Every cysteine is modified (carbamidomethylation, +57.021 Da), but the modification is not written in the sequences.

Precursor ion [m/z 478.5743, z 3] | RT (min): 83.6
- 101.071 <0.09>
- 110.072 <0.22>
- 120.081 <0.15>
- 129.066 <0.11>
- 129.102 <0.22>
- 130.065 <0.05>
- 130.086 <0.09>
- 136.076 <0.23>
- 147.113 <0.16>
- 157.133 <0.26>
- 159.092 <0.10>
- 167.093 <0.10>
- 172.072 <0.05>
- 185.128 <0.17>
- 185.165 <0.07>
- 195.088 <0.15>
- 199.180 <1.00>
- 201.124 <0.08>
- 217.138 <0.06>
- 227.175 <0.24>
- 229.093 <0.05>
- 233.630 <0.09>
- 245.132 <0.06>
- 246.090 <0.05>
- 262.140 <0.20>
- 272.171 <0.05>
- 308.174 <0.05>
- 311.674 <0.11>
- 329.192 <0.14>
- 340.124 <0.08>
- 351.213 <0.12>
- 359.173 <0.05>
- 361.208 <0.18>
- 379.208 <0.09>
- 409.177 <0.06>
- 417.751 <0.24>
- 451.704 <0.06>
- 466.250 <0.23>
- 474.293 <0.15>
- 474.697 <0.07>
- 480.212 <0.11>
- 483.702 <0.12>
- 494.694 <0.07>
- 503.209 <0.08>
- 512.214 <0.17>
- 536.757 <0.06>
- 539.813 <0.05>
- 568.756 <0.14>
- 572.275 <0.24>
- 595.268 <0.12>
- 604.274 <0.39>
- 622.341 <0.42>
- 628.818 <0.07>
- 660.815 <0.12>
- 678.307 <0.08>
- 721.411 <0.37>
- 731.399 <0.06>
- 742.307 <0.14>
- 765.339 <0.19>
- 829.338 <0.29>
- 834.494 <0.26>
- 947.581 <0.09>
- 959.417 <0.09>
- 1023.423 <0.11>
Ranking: {"IIALGHSGFEM[Oxidation]DK": "99%"}
Elemental formula: C63H100N16O20S | Calculated mass: 1432.7021 Da | Mass error: -0.7 ppm | Explained intensity: 61% | Protein: 5'-nucleotidase (NT5E, P21589) | Residues: 215-227 | Measured neutral mass: 1432.701 Da | Stretches of unproven order: G8-E10
What each peak is: y1 = 147.113; y2 = 262.140; y3 = 409.177; y6 = 742.307; y7 = 829.338; y8^2 = 483.702; y9 = 1023.423; y9^2 = 512.214; y10^2 = 568.756; y11^2 = 604.274; y12^2 = 660.815; b2 = 227.175; y1-H2O = 129.102; y1-NH3 = 130.086; y6-CH4SO = 678.307; y7-CH4SO = 765.339; y8-CH4SO^2 = 451.704; y8-H2O^2 = 474.697; y9-CH4SO = 959.417; y9-CH4SO^2 = 480.212; y9-H2O^2 = 503.209; y10-CH4SO^2 = 536.757; y11-CH4SO^2 = 572.275; y11-H2O^2 = 595.268; y12-CH4SO^2 = 628.818; a2 = 199.180; int IA-CO = 157.133; int GH-CO = 167.093; int IA = 185.128; int GH = 195.088; int LGH = 308.174; int ALGH = 379.208; imm. H = 110.072; imm. F = 120.081
Likely also present: AGNNMLLVGVHGPR (3+, m/z 478.93): b2 = 129.066; y2 = 272.171; y3 = 329.192; y4 = 466.250; y6 = 622.341; y7 = 721.411; y8 = 834.494; y9 = 947.581

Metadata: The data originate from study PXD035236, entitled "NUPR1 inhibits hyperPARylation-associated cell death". The sample material stems from Homo sapiens. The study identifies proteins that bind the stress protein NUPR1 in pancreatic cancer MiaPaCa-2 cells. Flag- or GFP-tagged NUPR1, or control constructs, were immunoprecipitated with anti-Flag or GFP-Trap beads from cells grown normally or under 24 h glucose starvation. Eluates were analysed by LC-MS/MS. Experimental condition: strain: MiaPaCa-2; material: cell lysate immunoprecipitate; genotype: Flag-NUPR1 overexpression; treatment: glucose starvation; time: 24 h; extract: anti-Flag immunoprecipitation. The protease here was trypsin. Run on Q Exactive Plus, fragmented with HCD.